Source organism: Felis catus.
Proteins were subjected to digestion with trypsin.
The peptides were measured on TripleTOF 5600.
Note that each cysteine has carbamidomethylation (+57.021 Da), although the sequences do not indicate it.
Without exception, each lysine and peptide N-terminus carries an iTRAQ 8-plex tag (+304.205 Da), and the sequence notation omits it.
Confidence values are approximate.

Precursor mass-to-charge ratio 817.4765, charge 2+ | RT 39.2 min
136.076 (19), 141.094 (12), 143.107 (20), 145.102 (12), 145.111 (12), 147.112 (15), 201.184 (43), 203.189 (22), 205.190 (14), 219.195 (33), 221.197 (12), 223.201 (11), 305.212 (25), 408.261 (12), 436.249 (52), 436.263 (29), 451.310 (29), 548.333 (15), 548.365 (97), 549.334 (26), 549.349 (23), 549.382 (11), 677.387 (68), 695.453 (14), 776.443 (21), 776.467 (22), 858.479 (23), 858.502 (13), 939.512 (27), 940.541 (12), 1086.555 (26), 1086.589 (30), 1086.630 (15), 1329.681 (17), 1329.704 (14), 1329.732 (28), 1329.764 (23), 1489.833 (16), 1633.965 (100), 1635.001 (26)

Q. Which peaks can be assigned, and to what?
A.
y1 451.310
y2 548.365
y3 695.453
y4 858.502
b1 436.249
b2 549.334
b3 677.387
b4 776.467
b5 939.512
b6 1086.589
y5-NH3 940.541
a1 408.261
imm Y 136.076
cleaved tag 305.212

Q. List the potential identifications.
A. MIQVYFPK (prob. 0.99)

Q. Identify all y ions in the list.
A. y1, y2, y3 and y4.

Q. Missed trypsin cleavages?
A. Missed sites: 0.

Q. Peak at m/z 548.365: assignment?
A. You are looking at y2 at m/z 548.365, which corresponds to the last 2 residues (PK), charge 1+.